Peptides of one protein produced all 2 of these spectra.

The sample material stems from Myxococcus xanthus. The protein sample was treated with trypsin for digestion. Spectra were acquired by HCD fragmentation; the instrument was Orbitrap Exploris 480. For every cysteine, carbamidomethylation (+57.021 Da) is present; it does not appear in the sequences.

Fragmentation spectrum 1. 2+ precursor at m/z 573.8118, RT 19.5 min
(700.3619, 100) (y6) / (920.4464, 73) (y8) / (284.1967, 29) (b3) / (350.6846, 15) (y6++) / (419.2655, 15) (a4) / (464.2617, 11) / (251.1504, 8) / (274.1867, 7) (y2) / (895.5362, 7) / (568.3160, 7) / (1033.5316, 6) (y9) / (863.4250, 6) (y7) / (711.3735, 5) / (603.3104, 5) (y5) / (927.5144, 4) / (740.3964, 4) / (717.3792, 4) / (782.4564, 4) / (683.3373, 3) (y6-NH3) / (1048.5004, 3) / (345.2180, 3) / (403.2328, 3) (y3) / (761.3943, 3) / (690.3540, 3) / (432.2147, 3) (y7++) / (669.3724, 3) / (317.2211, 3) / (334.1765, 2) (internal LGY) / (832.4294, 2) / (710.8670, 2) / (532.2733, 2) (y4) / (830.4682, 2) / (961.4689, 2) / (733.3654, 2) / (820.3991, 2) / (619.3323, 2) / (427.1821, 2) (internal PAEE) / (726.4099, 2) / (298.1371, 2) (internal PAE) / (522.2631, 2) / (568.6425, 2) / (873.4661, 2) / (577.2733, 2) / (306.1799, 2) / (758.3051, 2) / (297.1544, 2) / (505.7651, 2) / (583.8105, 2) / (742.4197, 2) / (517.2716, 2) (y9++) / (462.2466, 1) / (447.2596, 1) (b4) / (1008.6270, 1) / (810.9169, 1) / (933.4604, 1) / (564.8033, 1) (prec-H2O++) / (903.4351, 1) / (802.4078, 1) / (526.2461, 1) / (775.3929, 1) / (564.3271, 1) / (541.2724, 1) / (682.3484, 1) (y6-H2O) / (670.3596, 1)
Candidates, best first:
* LLGYPAEEVR [very strong, 99%]

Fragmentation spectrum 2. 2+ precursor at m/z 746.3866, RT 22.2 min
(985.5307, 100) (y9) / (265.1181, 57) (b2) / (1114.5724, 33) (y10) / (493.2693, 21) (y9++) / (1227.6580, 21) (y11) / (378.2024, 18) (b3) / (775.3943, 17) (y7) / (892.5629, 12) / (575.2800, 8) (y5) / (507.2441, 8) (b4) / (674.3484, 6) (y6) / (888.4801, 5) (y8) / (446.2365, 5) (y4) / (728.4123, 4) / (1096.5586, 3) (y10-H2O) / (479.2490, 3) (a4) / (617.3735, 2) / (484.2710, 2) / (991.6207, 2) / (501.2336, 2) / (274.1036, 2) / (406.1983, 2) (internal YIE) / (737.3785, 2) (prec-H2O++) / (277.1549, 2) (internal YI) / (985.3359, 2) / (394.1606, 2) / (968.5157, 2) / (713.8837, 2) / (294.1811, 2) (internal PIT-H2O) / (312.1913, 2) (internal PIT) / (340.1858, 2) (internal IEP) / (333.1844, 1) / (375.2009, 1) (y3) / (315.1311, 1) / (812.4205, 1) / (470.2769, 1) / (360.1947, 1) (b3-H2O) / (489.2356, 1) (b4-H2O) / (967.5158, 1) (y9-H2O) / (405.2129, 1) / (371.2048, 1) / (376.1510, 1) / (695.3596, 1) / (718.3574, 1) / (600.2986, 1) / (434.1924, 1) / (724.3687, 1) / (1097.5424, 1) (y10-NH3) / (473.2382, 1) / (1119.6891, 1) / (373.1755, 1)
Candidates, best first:
* TYIEPITVEAAER [very strong, 99%]

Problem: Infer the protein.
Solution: Carbamoyl phosphate synthase large chain (carB, Q1D6Y8).

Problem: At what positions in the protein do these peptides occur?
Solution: TYIEPITVEAAER (64-76), LLGYPAEEVR (506-515).

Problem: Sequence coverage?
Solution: Sequence coverage is 2% (23 of 1083 residues).